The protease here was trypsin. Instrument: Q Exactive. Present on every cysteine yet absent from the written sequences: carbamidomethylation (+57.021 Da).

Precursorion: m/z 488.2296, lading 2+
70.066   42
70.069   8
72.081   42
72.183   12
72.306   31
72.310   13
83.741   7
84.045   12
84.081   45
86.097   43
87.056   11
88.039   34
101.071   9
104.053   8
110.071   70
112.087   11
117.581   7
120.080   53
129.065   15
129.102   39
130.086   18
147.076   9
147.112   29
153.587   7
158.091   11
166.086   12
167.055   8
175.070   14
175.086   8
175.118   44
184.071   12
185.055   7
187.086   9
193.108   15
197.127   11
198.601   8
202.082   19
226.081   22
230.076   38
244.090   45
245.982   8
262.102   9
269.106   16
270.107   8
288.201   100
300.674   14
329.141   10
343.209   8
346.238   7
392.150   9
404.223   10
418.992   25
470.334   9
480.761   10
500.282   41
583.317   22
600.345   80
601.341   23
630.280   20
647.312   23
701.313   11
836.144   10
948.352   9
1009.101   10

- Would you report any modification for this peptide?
  Yes, specifically oxidation on M4.

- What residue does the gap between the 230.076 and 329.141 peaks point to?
  Gap: 99.065 | Match: valine (V) | Residue mass: 99.068

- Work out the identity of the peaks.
  175.118  y1 +R
288.201  y2 +L
500.282  y4 +PD
647.312  y5 +M(ox)
230.076  b2 +ND
329.141  b3 +V
158.091  y1-NH3
583.317  y5-CH4SO
630.280  y5-NH3
87.056  a1
202.082  a2
70.066  immonium P
72.081  immonium V
86.097  immonium L/I
88.039  immonium D
104.053  immonium M
112.087  immonium R-NH3

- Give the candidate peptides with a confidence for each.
  NDVM(ox)PDLR
Reliability: 99%

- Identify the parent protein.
  Plastocyanin-like domain-containing protein (NITMOv2_3660, A0A0K2GHG0), residues 543 to 550.

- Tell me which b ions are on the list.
  b2 and b3.

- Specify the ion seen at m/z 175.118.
  The annotation at m/z 175.118 is y1, which stands for the last residue (R), charge 1+.